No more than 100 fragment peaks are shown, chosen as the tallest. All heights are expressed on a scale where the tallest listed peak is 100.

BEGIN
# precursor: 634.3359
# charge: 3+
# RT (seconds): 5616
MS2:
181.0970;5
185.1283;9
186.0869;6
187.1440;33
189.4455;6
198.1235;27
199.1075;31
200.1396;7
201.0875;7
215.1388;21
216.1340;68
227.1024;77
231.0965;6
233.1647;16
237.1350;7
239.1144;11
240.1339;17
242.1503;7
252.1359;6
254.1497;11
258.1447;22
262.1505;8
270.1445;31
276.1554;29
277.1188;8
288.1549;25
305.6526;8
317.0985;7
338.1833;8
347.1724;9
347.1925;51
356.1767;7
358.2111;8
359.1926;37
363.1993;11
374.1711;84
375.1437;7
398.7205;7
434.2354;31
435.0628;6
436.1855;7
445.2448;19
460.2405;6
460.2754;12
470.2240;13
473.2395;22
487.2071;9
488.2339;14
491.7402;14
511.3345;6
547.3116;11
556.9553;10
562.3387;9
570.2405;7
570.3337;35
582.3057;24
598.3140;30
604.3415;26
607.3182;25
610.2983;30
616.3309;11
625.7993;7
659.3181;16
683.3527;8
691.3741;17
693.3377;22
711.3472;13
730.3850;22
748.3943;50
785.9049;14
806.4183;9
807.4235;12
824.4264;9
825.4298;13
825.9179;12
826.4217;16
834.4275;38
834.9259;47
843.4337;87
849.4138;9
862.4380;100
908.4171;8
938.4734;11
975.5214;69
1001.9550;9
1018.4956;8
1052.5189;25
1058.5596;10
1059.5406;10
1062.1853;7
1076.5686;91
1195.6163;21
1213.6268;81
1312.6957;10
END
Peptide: SKPEFVHTLNGSGLATSR - 99%
PTMs: none; Molecular formula: C82H133N25O27; Theoretical neutral mass: 1899.9803 Da; Explained intensity: 65%; Backbone bonds with an ion: 13 of 17; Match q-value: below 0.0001; Protein: Serine--tRNA ligase (serS, Q8KES6); Position in protein: 378-395; Observed mass: 1899.986 Da
Assignments:
m/z 185.1283: int(LA)
m/z 187.1440: int(TL-28)
m/z 198.1235: b2-18
m/z 199.1075: b2-17
m/z 215.1388: int(TL)
m/z 216.1340: b2
m/z 227.1024: int(PE)
m/z 237.1350: int(VH)
m/z 239.1144: int(HT)
m/z 240.1339: int(SGL-18)
m/z 242.1503: int(GLA)
m/z 258.1447: int(SGL)
m/z 262.1505: y2
m/z 277.1188: int(EF)
m/z 338.1833: int(VHT)
m/z 363.1993: y3
m/z 374.1711: int(PEF)
m/z 434.2354: y4
m/z 473.2395: int(PEFV)
m/z 598.3140: y12-18(2+)
m/z 604.3415: y6
m/z 607.3182: y12(2+)
m/z 610.2983: int(PEFVH)
m/z 691.3741: y7
m/z 711.3472: int(PEFVHT)
m/z 730.3850: y14(2+)
m/z 748.3943: y8
m/z 785.9049: y15-18(2+)
m/z 825.4298: b7
m/z 834.4275: y16-18(2+)
m/z 834.9259: y16-17(2+)
m/z 843.4337: y16(2+)
m/z 862.4380: y9
m/z 975.5214: y10
m/z 1058.5596: y11-18
m/z 1059.5406: y11-17
m/z 1076.5686: y11
m/z 1195.6163: y12-18
m/z 1213.6268: y12
m/z 1312.6957: y13

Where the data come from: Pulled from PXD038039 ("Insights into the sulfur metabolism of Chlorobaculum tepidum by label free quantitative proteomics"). Species of origin: Chlorobaculum tepidum TLS. Experimental condition: material: whole cell lysate; time: 40 hours post incubation. Digestion of the proteins employed trypsin. The peptide ions were fragmented by HCD.